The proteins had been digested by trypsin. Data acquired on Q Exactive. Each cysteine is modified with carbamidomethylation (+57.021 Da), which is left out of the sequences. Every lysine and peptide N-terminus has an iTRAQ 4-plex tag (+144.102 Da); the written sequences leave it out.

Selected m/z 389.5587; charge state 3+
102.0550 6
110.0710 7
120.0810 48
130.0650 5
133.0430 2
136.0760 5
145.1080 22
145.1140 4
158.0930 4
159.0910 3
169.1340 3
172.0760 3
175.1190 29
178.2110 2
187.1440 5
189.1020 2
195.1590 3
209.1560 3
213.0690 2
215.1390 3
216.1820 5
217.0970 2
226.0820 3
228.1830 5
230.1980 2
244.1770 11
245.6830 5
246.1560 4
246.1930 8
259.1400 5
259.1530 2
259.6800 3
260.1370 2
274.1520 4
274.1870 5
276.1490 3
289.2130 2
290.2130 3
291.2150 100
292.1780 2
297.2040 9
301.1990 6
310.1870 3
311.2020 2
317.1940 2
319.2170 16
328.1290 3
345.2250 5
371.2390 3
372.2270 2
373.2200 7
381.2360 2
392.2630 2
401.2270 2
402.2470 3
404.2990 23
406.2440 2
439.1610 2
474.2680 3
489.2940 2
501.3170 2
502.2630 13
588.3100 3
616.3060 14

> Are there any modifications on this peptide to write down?
No, none to report.

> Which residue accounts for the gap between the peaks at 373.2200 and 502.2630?
The residue matching the gap of 129.0430 is glutamate (E), residue mass 129.0426.

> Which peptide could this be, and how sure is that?
VEENFLK, 0.98

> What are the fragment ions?
291.2150 → y1+
404.2990 → y2+
244.1770 → b1+
373.2200 → b2+
502.2630 → b3+
616.3060 → b4+
274.1870 → y1-NH3+
216.1820 → a1+
345.2250 → a2+
474.2680 → a3+
588.3100 → a4+
102.0550 → immonium E
120.0810 → immonium F
145.1080 → whole tag

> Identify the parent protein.
PAT complex subunit CCDC47 (Ccdc47, Q9D024), residues 413 to 419.

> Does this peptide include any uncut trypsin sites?
Zero missed sites.

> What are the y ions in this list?
y1 and y2.